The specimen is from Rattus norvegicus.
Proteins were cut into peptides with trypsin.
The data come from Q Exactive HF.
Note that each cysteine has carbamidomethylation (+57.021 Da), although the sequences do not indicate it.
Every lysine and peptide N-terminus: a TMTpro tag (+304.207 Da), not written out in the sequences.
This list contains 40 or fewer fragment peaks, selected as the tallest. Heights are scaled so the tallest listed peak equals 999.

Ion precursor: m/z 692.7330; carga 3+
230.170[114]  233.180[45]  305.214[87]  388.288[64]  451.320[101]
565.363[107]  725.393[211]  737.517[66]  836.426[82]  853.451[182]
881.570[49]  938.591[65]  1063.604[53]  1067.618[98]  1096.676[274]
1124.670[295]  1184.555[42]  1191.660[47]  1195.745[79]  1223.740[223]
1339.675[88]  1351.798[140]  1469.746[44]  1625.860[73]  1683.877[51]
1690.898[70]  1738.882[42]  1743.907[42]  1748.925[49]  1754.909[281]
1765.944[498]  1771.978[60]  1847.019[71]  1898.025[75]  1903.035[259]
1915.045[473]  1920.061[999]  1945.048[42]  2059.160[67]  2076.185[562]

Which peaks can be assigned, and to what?
305.214	whole tag
451.320	y1
565.363	y2
725.393	y3
737.517	b1
836.426	y4-NH3
853.451	y4
881.570	b3
938.591	b4
1096.676	a5
1124.670	b5
1195.745	a6
1223.740	b6
1339.675	y9
1351.798	b7
1625.860	b9
2076.185	prec

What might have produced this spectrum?
KGSGWVQCNK (0.99)